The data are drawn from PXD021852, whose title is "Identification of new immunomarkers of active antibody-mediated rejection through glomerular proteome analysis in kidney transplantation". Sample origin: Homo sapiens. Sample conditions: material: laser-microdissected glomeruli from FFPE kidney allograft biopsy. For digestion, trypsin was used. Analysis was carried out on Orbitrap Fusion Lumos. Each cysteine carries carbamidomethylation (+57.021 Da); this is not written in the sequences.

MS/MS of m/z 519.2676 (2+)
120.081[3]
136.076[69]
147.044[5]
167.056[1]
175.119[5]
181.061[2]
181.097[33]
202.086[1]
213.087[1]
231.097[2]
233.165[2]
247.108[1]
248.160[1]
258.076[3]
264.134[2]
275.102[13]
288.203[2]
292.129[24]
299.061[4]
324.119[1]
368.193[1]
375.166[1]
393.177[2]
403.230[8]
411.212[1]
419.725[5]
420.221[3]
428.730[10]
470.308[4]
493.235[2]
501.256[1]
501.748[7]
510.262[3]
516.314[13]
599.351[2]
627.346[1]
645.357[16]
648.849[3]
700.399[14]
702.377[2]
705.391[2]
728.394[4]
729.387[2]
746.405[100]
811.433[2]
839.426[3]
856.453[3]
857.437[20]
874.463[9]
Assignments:
136.076 → Imm-Y
175.119 → y1
213.087 → internal TE-H2O
231.097 → internal TE
264.134 → a2
275.102 → b2-NH3
288.203 → y2
292.129 → b2
375.166 → b3-H2O
393.177 → b3
403.230 → y3
428.730 → y7-H2O^2+
510.262 → precursor-H2O^2+
516.314 → y4
627.346 → y5-H2O
645.357 → y5
728.394 → y6-H2O
746.405 → y6
856.453 → y7-H2O
857.437 → y7-NH3
874.463 → y7
Top candidate: YQTELS(+27.99)LR
Estimated confidence: 90%
Close rivals: none in contention
Modified residues: formylation on S6 | Formula: C45H72N12O16 | Share of listed intensity explained: 73% | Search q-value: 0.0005 | Taxon: Homo sapiens | Observed mass: 1036.521 Da | Order not fixed by the main ion series: none